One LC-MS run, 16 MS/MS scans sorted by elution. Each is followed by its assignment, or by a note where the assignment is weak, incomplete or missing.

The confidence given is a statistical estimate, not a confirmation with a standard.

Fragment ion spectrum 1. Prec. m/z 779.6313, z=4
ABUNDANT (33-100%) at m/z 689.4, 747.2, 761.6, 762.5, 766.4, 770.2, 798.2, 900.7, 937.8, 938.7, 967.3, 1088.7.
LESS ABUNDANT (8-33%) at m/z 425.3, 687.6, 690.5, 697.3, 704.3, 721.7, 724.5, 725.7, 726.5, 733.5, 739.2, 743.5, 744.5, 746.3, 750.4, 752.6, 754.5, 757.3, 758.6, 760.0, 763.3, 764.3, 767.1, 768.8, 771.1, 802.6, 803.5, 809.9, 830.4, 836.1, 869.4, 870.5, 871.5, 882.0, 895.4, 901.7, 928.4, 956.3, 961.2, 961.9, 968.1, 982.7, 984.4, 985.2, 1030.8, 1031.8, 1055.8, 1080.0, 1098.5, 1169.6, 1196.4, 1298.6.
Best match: TNSIGHNPPHWGAERPFYNHLGGNQVSK with an M+1 precursor
Posterior probability: 50%
Other possibilities: TNSIGHNPPHWGAERPFYN(deam)HLGGNQVSK [20%]; TNSIGHNPPHWGAERPFYNHLGGN(deam)QVSK [10%]; TN(deam)SIGHNPPHWGAERPFYNHLGGNQVSK [10%]
The extra dalton could be deamidation or an isotope peak.
Assignments for the leading candidate:
y(7)	689.4
y(8)	802.6
y(17)^2	937.8
y(18)^2	1030.8
y(18)^3	687.6
y(21)^2	1196.4
y(22)^3	836.1
y(24)^3	900.7
y(26)^3	967.3
b(7)	724.5
b(12)	1298.6
b(19)^2	1088.7
y(7) iso1	690.5

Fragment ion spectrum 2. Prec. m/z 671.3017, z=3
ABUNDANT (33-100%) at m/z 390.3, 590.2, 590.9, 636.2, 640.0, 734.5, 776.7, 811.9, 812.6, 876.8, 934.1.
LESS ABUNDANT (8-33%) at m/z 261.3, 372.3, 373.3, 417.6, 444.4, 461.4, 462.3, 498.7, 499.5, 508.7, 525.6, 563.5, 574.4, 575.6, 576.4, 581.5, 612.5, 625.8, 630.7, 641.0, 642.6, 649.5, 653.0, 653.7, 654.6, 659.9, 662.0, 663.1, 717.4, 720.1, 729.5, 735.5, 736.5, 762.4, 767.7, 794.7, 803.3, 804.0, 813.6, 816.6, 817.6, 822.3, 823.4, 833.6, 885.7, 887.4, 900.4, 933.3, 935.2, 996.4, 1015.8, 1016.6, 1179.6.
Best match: N(deam)VDKNDEAEYVC(cam)IAENK
Posterior probability: 60%
Other possibilities: NVDKN(deam)DEAEYVC(cam)IAENK [35%]
The peaks do not settle the modification site.
Assignments for the leading candidate:
y(2)	261.3
y(3)	390.3
y(4)	461.4
y(5)	574.4
y(6)	734.5
y(7)	833.6
y(9)^2	563.5
b(9)	1016.6
b(10)	1179.6
b(11)^2	640.0
b(12)^2	720.1
b(13)^2	776.7
b(14)^2	811.9
b(15)^2	876.8
y(3)-18	372.3
y(6)-17	717.4
b(10)-18^2	581.5
b(8)^2 or y(4)-17	444.4
b(10)^2 or y(10)-18^2	590.2
b(7) or y(7)-17	816.6
y(6) iso1	735.5

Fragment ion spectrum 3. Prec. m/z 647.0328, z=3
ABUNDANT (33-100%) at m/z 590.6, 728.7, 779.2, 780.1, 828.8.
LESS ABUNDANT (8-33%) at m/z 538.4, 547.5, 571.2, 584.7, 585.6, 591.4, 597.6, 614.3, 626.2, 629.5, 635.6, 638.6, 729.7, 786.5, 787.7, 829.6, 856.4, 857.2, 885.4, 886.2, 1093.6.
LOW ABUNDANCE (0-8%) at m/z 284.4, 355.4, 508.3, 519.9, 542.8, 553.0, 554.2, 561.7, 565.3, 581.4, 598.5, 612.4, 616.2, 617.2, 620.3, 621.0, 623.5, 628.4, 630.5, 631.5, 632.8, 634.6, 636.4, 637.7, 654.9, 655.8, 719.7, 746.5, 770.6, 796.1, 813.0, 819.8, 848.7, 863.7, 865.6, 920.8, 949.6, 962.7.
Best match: VALVTFN(deam)SAAHNKPSLIR
Posterior probability: 85%
Other possibilities: VALVTFNSAAHN(deam)KPSLIR [5%]
The peaks do not settle the modification site.
Assignments for the leading candidate:
y(11)^2	597.6
y(12)^2	654.9
y(13)^2	728.7
y(14)^2	779.2
y(15)^2	828.8
y(16)^2	885.4
y(16)^3	590.6
y(17)^2	920.8
b(7)	746.5

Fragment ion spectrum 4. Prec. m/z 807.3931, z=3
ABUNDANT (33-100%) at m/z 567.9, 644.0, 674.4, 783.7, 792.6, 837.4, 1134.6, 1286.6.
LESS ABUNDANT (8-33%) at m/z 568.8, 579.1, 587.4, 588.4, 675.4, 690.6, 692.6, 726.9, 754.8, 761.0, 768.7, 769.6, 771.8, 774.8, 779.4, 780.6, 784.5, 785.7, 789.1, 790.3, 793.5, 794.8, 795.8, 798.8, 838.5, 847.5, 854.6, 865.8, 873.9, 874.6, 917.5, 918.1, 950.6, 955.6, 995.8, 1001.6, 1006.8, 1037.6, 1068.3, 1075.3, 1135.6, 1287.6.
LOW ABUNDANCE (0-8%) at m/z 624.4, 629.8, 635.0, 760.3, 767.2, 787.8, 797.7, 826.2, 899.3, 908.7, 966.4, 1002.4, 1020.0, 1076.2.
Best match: ERPQLTEC(pam)EEPSIYSPAFPR
Posterior probability: 70%
Assignments:
y(5)	587.4
y(6)	674.4
y(7)	837.4
y(8)	950.6
y(9)	1037.6
y(10)	1134.6
y(10)^2	567.9
y(16)^2	955.6
y(17)^2	1020.0
y(18)^2	1068.3
b(5)	624.4
b(7)	854.6
b(10)	1286.6
b(10)^2	644.0
b(11)^2	692.6
b(13)^2	792.6
b(14)^2	873.9
b(15)^2	917.5
b(16)^2	966.4
b(17)^2	1001.6
b(18)^2	1075.3
b(12)-18^2	726.9
y(13)^2 or b(13)-18^2	783.7
y(5) iso1	588.4
y(6) iso1	675.4
y(7) iso1	838.5
y(10) iso1	1135.6
b(10) iso1	1287.6

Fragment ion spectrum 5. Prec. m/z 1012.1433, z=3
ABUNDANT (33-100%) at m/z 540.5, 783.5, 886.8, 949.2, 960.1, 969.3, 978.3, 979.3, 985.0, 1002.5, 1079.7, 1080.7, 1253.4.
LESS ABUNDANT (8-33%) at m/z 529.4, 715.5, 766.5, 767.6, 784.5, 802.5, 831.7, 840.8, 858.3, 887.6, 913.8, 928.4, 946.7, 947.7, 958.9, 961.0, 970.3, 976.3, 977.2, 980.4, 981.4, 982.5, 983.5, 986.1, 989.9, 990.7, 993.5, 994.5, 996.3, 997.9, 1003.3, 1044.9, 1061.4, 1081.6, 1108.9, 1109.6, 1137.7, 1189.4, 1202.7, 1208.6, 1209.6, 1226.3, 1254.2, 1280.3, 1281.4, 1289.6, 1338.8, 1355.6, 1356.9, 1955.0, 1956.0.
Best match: SN(deam)LHVPGMDSVPDTEVFEPPEVQPGAER
Posterior probability: 45%
Other possibilities: SNLHVPGMDSVPDTEVFEPPEVQPGAER with an M+1 precursor [25%]
Assignments for the leading candidate:
y(5)	529.4
y(9)	982.5
y(10)	1079.7
y(10)^2	540.5
y(11)	1208.6
y(12)	1355.6
y(17)^2	949.2
y(27)^3	983.5
b(16)^2	840.8
b(17)^2	913.8
b(18)^2	978.3
b(22)^2	1189.4
b(23)^2	1253.4
y(14)-18^2	783.5
y(10) iso1	1080.7
y(11) iso1	1209.6

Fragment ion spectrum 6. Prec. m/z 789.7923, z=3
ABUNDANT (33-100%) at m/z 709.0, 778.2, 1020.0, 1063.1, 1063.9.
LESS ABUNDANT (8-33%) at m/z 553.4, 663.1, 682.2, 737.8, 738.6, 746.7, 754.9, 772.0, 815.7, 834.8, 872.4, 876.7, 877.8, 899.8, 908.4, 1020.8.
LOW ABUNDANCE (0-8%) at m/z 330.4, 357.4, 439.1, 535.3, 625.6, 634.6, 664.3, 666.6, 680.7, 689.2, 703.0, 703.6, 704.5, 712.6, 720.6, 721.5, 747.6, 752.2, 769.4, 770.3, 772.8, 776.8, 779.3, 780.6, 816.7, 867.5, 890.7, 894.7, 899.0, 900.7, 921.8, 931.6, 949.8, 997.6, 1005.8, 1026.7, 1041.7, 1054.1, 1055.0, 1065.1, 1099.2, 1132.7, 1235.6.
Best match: NQSPVVLGPIKN(deam)QDPIIPVPLK
Posterior probability: 70%
Other possibilities: NQSPVVLGPIKNQ(deam)DPIIPVPLK [25%]
The peaks do not settle the modification site.
Assignments for the leading candidate:
y(3)	357.4
y(5)	553.4
y(6)	666.6
y(8)	876.7
y(12)^2	682.2
y(15)^2	815.7
y(16)^2	872.4
y(17)^2	921.8
y(19)^2	1020.0
y(20)^2	1063.1
b(3)	330.4
b(10)	1005.8
b(13)^2	689.2
b(14)^2	746.7
b(17)^2	908.4
y(14)-18^2	778.2
b(7)-18	720.6
b(7) or y(13)^2	738.6
y(8) iso1	877.8

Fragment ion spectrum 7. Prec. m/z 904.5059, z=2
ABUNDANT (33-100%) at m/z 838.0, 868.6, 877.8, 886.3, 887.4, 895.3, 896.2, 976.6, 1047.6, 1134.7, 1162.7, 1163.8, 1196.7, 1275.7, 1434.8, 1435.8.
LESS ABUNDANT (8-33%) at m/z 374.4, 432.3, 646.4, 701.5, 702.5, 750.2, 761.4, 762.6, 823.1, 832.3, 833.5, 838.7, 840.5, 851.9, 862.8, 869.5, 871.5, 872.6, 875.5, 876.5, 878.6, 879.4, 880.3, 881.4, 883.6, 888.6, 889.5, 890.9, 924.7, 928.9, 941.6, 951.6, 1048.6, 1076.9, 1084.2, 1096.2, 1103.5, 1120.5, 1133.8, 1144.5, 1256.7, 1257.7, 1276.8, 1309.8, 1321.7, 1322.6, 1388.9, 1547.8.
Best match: KYQILN(deam)NEVFAILNK
Posterior probability: 95%
Assignments:
y(3)	374.4
y(9)	1047.6
y(10)	1162.7
y(11)	1275.7
y(12)	1388.9
y(14)^2	840.5
b(5)	646.4
b(6)	761.4
b(7)	875.5
b(9)	1103.5
b(11)	1321.7
b(12)	1434.8
b(13)	1547.8
prec-18^2	895.3
b(6) iso1	762.6
y(9) iso1	1048.6
y(10) iso1	1163.8
y(11) iso1	1276.8
b(11) iso1	1322.6
b(12) iso1	1435.8

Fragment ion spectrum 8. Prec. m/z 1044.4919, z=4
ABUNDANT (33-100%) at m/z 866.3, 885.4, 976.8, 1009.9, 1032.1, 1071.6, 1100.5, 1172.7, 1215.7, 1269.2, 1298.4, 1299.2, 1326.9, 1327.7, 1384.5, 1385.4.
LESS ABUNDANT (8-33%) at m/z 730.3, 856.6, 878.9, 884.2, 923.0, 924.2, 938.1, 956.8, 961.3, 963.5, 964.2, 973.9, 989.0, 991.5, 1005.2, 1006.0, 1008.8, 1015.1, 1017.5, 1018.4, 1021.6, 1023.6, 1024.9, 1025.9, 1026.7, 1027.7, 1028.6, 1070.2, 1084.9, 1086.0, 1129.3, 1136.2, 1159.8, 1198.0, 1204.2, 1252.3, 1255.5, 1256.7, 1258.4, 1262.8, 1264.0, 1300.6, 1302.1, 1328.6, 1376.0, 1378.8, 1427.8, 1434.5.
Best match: SLAVC(cam)EESSTPFVDGPLDTQDIIQLHISC(cam)PSDKEEEK with an M+1 precursor
Posterior probability: 35%
Other possibilities: SLAVC(cam)EESSTPFVDGPLDTQDIIQ(deam)LHISC(cam)PSDKEEEK [30%]
Assignments for the leading candidate:
y(8)	961.3
y(18)^2	1084.9
y(22)^2	1298.4
y(23)^2	1326.9
y(24)^2	1384.5
y(28)^3	1071.6
y(29)^3	1100.5
y(32)^3	1215.7
b(9)	963.5
b(24)^2	1302.1
b(22)-18^2 or y(31)^3	1172.7

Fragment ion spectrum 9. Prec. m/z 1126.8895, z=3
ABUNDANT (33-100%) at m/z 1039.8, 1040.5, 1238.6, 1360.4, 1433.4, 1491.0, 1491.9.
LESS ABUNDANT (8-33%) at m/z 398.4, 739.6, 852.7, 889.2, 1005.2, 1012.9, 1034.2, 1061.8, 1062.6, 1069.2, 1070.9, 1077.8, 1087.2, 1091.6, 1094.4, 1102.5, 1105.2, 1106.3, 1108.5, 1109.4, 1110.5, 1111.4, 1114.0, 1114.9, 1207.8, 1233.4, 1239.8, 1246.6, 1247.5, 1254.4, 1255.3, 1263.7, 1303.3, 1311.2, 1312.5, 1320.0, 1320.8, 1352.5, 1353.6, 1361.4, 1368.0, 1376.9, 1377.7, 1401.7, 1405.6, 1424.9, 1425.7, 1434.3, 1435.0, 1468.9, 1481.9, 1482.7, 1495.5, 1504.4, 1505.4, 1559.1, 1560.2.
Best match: C(cam)TPPIEASQC(cam)HEAVLTDNFNQLLLLDPPGK with an M+1 precursor
Posterior probability: 70%
Assignments:
y(4)	398.4
y(7)	739.6
y(8)	852.7
y(11)	1207.8
y(13)	1468.9
y(25)^2	1405.6
y(28)^2	1559.1
y(28)^3	1039.8
b(18)^2	1012.9
b(24)^2	1376.9
b(25)^2	1433.4
b(26)^2	1491.0
y(19)-18^2	1040.5
b(16)-18^2	889.2
b(23)-18^2	1311.2
b(24)-18^2	1368.0
b(11)-18 or b(22)^2	1263.7
b(13) or b(26)-18^2	1481.9

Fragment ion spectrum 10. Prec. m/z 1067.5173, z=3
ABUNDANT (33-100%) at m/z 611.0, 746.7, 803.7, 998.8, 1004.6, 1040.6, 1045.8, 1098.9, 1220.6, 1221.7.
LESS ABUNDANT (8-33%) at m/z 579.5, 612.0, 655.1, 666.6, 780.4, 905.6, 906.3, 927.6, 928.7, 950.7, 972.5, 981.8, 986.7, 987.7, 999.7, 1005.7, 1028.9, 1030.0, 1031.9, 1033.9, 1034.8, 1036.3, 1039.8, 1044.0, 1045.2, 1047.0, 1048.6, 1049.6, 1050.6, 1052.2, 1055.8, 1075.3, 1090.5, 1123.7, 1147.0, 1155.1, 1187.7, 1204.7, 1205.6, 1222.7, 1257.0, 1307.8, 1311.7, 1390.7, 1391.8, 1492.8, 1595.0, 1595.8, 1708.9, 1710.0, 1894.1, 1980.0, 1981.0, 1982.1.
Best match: GGTSPYNTLIAESVGFNPSSPPVFNSPGSYR with an M+1 precursor
Posterior probability: 60%
Other possibilities: GGTSPYNTLIAESVGFN(deam)PSSPPVFNSPGSYR [15%]
The extra dalton could be deamidation or an isotope peak.
Assignments for the leading candidate:
y(5)	579.5
y(6)	666.6
y(7)	780.4
y(8)	927.6
y(10)	1123.7
y(11)	1220.6
y(11)^2	611.0
y(12)	1307.8
y(14)^2	746.7
y(15)^2	803.7
y(17)^2	905.6
y(19)^2	998.8
y(21)^2	1098.9
y(22)^2	1155.1
y(28)^2	1492.8
b(10)	1004.6
b(12)	1204.7
b(14)	1390.7
b(16)	1595.0
b(17)	1708.9
b(20)	1980.0
y(26)-18^2	1391.8
b(10)-18	986.7
b(12)-17	1187.7
b(20)-18^2	981.8
y(8) iso1	928.7
b(10)-18 iso1	987.7
b(10) iso1	1005.7
b(12) iso1	1205.6
y(11) iso1	1221.7
b(16) iso1	1595.8
b(17) iso1	1710.0
b(20) iso1	1981.0

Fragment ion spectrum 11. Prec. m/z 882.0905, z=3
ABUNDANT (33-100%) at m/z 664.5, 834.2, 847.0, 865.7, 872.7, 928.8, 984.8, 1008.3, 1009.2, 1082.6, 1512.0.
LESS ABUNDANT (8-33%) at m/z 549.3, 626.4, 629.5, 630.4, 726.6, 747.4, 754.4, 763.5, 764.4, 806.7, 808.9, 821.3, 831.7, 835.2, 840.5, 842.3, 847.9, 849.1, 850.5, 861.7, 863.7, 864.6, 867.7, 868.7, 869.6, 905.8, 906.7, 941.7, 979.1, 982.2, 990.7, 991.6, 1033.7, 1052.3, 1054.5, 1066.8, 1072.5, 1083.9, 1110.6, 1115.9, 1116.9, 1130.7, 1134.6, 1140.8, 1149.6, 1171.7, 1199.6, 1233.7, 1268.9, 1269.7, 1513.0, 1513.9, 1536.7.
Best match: DSLVDVPFPNSYQ(deam)YIAAVDYNPR
Posterior probability: 55%
Other possibilities: DSLVDVPFPN(deam)SYQYIAAVDYNPR [20%]; DSLVDVPFPNSYQYIAAVDYNPR with an M+1 precursor [5%]
Assignments for the leading candidate:
y(4)	549.3
y(5)	664.5
y(6)	763.5
y(8)	905.8
y(17)^2	1008.3
y(19)^2	1115.9
b(6)	629.5
b(7)	726.6
b(11)	1171.7
b(17)^2	941.7
b(15)-18^2	861.7
b(18)-18^2	982.2
y(6) iso1	764.4

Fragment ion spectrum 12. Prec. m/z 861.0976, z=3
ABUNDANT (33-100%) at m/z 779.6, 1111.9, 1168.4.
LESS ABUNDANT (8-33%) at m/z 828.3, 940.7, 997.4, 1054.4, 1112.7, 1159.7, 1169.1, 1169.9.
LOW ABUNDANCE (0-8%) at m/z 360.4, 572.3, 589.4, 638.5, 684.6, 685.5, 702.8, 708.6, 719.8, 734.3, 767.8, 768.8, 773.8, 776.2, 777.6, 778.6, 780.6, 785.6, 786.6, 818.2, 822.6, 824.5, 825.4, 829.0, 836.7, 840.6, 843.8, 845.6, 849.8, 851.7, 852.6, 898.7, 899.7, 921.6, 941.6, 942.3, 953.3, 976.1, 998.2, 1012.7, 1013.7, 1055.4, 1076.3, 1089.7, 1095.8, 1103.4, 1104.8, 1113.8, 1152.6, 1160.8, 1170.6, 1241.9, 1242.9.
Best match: VFLNN(deam)LC(cam)PRPEIDNIFSEFGAK
Posterior probability: 55%
Other possibilities: VFLN(deam)NLC(cam)PRPEIDNIFSEFGAK [25%]; VFLNNLC(cam)PRPEIDN(deam)IFSEFGAK [15%]
The peaks do not settle the modification site.
Assignments for the leading candidate:
y(6)	638.5
y(9)	1012.7
y(16)^2	940.7
y(17)^2	997.4
y(18)^2	1054.4
y(19)^2	1111.9
y(20)^2	1168.4
y(21)^3	828.3
b(5)	589.4
b(5)-17	572.3
y(9) iso1	1013.7

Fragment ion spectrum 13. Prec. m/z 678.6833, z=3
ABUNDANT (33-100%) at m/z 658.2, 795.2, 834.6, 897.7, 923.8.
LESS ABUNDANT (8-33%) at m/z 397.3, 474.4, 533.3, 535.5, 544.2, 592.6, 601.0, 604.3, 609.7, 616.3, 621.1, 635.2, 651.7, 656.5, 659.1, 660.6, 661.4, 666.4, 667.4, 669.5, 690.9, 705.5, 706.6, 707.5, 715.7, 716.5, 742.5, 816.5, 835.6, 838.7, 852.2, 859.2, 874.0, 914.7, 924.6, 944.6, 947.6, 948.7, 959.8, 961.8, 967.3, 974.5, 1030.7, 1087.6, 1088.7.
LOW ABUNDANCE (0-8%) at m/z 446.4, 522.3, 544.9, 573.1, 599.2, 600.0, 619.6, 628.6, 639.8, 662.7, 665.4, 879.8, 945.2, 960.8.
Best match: TSEQYETLLIETASSLVK plus a sodium ion in place of a proton (+21.982 Da), site not determined
Posterior probability: 90%
Assignments:
y(6)	604.3
y(7)	705.5
y(8)	834.6
y(9)	947.6
y(9)^2	474.4
y(15)^2	859.2
y(16)^2	923.8
y(17)^2	967.3
b(8)	974.5
b(9)	1087.6
b(10)^2	601.0
b(11)^2	665.4
b(15)^2	838.7
b(17)^2	944.6
y(8)-18	816.5
b(9)-18^2	535.5
b(11)-18^2	656.5
y(14)^2 or b(14)^2	795.2
y(7) iso1	706.6
y(8) iso1	835.6
b(9) iso1	1088.7

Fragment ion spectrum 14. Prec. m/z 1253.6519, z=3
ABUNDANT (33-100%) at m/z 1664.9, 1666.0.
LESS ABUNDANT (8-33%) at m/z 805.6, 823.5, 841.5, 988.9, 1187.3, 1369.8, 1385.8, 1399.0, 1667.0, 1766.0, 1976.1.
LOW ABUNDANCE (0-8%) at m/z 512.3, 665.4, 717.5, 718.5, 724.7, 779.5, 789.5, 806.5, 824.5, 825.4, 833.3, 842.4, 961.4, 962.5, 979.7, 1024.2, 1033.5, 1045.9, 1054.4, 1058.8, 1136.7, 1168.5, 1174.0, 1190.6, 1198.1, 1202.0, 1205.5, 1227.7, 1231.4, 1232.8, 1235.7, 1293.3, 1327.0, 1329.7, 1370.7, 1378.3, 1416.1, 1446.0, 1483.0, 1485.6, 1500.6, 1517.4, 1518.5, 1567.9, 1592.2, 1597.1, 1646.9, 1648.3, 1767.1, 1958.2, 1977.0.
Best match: VEFVTFAPAPPTQPPEEPVGAPAVQSILVAGEEDIR with an M+1 precursor
Posterior probability: 85%
Assignments:
y(6)	718.5
y(7)	789.5
y(12)	1329.7
y(12)^2	665.4
y(23)^2	1187.3
y(27)^2	1399.0
y(30)^2	1518.5
y(31)^2	1592.2
b(13)	1385.8

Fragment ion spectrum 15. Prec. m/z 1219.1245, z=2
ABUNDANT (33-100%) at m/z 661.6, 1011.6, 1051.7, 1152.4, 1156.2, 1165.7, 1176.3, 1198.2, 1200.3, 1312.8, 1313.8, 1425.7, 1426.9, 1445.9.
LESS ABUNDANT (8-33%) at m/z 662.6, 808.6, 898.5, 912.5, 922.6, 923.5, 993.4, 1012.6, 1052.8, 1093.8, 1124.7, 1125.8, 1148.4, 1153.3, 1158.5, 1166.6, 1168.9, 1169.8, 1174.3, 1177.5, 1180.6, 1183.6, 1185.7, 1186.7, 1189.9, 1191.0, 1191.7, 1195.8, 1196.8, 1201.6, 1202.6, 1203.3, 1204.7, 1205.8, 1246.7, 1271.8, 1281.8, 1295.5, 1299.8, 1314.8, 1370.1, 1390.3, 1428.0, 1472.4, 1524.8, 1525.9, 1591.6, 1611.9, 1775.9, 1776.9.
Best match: LPEWEEQVIFNENFPYLLR with an M+1 precursor
Posterior probability: 90%
Assignments:
y(5)	661.6
y(6)	808.6
y(7)	922.6
y(8)	1051.7
y(9)	1165.7
y(10)	1312.8
y(11)	1425.7
y(12)	1524.8
b(7)	912.5
b(8)	1011.6
b(9)	1124.7
b(10)	1271.8
b(14)	1775.9
b(13)-17	1611.9
y(5) iso1	662.6
y(7) iso1	923.5
b(8) iso1	1012.6
y(8) iso1	1052.8
b(9) iso1	1125.8
y(9) iso1	1166.6
y(10) iso1	1313.8
y(11) iso1	1426.9
y(12) iso1	1525.9
b(14) iso1	1776.9

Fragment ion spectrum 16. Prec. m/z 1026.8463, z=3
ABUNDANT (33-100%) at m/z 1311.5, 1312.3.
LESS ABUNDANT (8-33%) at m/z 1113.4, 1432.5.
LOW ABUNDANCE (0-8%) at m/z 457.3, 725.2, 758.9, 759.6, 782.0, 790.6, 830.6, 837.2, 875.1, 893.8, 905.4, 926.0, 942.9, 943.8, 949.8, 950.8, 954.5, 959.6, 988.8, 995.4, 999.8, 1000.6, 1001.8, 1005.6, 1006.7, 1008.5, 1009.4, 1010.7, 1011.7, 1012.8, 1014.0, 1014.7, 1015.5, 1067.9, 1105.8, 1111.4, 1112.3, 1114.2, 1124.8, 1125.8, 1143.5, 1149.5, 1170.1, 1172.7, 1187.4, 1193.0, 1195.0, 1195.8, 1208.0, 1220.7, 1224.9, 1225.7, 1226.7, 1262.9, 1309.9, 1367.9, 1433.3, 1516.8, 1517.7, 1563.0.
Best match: LTEIPWLYYILRPSEDEEPPLDC(cam)TK with an M+1 precursor
Posterior probability: 99%
Assignments:
y(7)	830.6
y(8)	959.6
y(13)	1516.8
y(13)^2	758.9
y(14)^2	837.2
y(15)^2	893.8
y(18)^2	1113.4
y(20)^2	1262.9
y(21)^2	1311.5
y(22)^2	1367.9
y(23)^2	1432.5
b(4)	457.3
b(18)^2	1124.8
y(13) iso1	1517.7

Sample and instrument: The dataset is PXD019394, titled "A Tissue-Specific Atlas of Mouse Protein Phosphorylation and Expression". The sample under study is from Mus musculus. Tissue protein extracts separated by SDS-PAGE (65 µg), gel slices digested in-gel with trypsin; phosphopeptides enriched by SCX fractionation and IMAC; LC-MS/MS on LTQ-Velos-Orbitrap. Sample conditions: run type: fraction series; material: brain; extract: whole proteome, in-gel tryptic digest; fraction: 4. The protease here was trypsin. Fragmented by CID. Fragment tolerance: 0.5 m/z.